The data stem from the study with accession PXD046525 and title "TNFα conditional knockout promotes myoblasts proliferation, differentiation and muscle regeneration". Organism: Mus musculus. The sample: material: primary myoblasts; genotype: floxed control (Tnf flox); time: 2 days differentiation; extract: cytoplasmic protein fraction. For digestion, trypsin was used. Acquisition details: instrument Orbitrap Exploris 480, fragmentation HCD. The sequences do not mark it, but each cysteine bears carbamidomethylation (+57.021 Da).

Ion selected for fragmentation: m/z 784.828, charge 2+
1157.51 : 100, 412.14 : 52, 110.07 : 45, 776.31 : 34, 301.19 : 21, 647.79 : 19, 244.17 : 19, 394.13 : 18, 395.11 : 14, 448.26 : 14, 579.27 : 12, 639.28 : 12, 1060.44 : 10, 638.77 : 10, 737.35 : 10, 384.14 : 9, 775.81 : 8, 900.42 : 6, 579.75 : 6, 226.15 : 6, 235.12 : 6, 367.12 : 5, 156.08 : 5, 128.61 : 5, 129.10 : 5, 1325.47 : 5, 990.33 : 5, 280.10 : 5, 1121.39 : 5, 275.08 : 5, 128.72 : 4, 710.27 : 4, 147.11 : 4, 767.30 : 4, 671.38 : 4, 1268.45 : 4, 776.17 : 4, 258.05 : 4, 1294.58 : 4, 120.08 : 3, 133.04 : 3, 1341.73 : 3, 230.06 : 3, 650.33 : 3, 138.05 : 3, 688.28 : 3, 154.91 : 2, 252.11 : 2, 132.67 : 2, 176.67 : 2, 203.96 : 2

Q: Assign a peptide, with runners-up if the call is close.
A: CNHPCYSAMFGPK
Confidence in the match: high, 99%

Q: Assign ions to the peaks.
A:
| m/z | ion |
|---|---|
| 1157.51 | y10 |
| 412.14 | b3 |
| 110.07 | immonium H |
| 776.31 | prec-NH3++ |
| 301.19 | y3 |
| 647.79 | y11++ |
| 244.17 | y2 |
| 394.13 | b3-H2O |
| 395.11 | b3-NH3 |
| 448.26 | y4 |
| 579.27 | y10++ |
| 639.28 | y11-NH3++ |
| 1060.44 | y9 |
| 638.77 | y11-H2O++ |
| 737.35 | y7 |
| 384.14 | a3 |
| 775.81 | prec-H2O++ |
| 900.42 | y8 |
| 226.15 | y2-H2O |
| 235.12 | internal-HP |
| 129.10 | y1-H2O |
| 1325.47 | b11 |
| 1121.39 | b9 |
| 275.08 | b2 |
| 147.11 | y1 |
| 1268.45 | b10 |
| 258.05 | b2-NH3 |
| 1294.58 | y11 |
| 120.08 | immonium F |
| 133.04 | a1 |
| 650.33 | y6 |
| 252.11 | internal-NH |

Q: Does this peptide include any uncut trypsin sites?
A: Missed cleavages: none.

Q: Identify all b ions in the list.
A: b2, b3, b9, b10 and b11.

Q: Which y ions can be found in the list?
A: y1, y2, y3, y4, y6, y7, y8, y9, y10 and y11.